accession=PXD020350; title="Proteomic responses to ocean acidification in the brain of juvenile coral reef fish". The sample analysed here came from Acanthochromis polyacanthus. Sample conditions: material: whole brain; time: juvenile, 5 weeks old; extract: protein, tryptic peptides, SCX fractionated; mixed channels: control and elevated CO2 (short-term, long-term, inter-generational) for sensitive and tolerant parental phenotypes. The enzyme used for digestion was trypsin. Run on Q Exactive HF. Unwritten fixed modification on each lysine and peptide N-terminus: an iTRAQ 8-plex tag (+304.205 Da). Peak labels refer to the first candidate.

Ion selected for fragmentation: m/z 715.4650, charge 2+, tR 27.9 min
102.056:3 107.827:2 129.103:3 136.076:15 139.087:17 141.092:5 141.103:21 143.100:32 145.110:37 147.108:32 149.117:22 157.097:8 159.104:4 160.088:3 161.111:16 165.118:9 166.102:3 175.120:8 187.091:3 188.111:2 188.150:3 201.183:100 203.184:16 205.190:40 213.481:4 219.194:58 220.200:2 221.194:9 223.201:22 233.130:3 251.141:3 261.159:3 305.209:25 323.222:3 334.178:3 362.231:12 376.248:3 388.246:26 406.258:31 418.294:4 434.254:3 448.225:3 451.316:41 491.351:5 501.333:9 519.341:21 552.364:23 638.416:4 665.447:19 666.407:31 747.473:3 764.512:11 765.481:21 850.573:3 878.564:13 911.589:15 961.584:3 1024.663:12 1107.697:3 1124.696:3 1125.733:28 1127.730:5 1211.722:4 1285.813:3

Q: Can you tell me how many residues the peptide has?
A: 7 residues.

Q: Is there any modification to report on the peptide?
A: Negative.

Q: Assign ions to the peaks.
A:
451.32  y(1) +K
552.36  y(2) +T
665.45  y(3) +L
764.51  y(4) +V
911.59  y(5) +F
1024.66  y(6) +I
406.26  b(1) +T
519.34  b(2) +I
666.41  b(3) +F
765.48  b(4) +V
878.56  b(5) +L
501.33  b(2)-18
747.47  b(4)-18
961.58  b(6)-18
491.35  a(2)
638.42  a(3)
305.21  whole tag

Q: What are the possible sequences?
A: {"TIFVLTK": "99%"}

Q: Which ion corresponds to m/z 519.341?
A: m/z 519.341 = b(2); the first 2 residues (TI), charge 1+.

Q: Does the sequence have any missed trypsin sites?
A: No missed sites.

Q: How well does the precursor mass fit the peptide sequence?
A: The theoretical value, m/z 715.4656, yields a relative error of -0.8 ppm.